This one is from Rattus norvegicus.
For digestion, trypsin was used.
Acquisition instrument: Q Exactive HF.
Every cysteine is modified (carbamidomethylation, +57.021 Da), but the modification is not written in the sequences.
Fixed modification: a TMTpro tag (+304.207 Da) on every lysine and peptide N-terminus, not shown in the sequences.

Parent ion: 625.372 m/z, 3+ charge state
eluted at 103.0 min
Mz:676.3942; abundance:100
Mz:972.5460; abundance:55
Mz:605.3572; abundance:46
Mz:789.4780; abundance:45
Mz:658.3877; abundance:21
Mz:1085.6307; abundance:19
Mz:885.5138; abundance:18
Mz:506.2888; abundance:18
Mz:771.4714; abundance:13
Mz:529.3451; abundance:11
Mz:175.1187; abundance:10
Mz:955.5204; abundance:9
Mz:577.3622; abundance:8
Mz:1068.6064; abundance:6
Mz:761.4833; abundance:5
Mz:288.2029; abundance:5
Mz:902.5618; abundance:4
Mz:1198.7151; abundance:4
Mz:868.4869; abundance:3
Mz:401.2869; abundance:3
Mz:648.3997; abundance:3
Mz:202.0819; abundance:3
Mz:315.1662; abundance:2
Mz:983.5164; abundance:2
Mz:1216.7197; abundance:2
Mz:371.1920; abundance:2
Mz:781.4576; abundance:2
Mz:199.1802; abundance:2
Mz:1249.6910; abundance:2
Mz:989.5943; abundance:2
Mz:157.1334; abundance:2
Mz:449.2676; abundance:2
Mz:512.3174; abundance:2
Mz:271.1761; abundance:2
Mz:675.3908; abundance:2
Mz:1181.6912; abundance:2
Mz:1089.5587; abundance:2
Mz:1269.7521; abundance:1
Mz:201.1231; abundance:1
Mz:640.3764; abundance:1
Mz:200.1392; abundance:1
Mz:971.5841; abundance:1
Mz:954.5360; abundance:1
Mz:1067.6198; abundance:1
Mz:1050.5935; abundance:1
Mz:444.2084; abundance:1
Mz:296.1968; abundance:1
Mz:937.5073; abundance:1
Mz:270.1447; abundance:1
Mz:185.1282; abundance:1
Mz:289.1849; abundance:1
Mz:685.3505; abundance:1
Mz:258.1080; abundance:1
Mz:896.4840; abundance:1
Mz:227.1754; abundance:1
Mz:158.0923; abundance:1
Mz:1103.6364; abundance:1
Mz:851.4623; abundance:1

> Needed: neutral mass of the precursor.
The m/z less the proton mass (1.00728), all multiplied by 3, is 1873.094 Da.

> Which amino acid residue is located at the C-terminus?
R, that is, arginine.

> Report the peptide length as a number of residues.
15 residues long.

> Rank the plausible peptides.
GSGVALLSNLEQLLR (0.99)

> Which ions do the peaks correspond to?
internal-AL-CO	157.1334
y1-NH3	158.0923
y1	175.1187
internal-AL	185.1282
internal-LL-CO	199.1802
internal-LS	201.1231
internal-SN	202.0819
internal-LL	227.1754
internal-EQ	258.1080
y2-NH3	271.1761
y2	288.2029
internal-LSN	315.1662
internal-LEQ	371.1920
y3	401.2869
internal-SNLE	444.2084
b2	449.2676
b3	506.2888
y4-NH3	512.3174
y4	529.3451
a4	577.3622
b4	605.3572
y5-H2O	640.3764
a5	648.3997
y5	658.3877
b5	676.3942
a6	761.4833
y6	771.4714
b6	789.4780
y7-NH3	868.4869
y7	885.5138
b7	902.5618
y8-H2O	954.5360
y8-NH3	955.5204
b8-H2O	971.5841
y8	972.5460
b8	989.5943
y9-H2O	1067.6198
y9-NH3	1068.6064
y9	1085.6307
b9	1103.6364
y10-NH3	1181.6912
y10	1198.7151
b10	1216.7197
y11	1269.7521

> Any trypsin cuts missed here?
None.

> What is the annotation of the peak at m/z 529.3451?
The peak at m/z 529.3451 is y4: the last 4 residues (QLLR), charge 1+.

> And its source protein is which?
Trimeric intracellular cation channel type A (Tmem38a, A6ZIQ8), residues 155 to 169.